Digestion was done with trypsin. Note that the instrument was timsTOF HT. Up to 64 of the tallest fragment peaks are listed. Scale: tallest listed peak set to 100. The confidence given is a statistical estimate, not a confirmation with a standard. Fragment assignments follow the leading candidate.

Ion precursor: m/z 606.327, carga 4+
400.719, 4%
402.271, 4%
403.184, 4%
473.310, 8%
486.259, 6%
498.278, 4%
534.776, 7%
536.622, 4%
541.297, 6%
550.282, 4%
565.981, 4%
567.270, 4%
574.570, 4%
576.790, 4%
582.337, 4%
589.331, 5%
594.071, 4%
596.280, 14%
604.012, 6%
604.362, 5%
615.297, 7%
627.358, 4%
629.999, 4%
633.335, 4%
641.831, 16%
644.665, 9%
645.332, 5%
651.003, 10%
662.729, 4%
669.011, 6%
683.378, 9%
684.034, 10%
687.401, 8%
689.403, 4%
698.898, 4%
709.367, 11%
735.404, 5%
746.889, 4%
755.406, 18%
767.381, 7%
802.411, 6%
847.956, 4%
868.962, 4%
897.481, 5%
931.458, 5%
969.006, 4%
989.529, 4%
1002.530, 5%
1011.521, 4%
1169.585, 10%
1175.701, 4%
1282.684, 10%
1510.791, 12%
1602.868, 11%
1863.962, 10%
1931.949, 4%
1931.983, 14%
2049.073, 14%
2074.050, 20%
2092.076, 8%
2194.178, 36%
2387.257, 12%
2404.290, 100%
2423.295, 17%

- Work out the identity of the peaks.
  2194.178 [y20], 2074.050 [b19-H2O], 755.406 [y14²⁺], 641.831 [y12²⁺], 2049.073 [y19-NH3], 1931.983 [b17-H2O], 1602.868 [b14-H2O], 1169.585 [y11], 1282.684 [y12], 473.310 [y5], 687.401 [y7], 2092.076 [b19], 615.297 [b5], 767.381 [b7-H2O], 534.776 [y10²⁺], 802.411 [b14-NH3²⁺], 486.259 [b4], 931.458 [y9], 402.271 [y4], 969.006 [y18²⁺], 627.358 [b11²⁺], 746.889 [y14-NH3²⁺], 847.956 [y16²⁺], 576.790 [y11-NH3²⁺]

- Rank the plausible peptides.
    EVKEELGKNILTHEDVDAAIAK - 99%

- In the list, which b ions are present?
  b4, b5, b11 and b19.

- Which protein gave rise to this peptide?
  Large ribosomal subunit protein bL21 (rplU, A0A3M7LDR0), residues 159 to 180.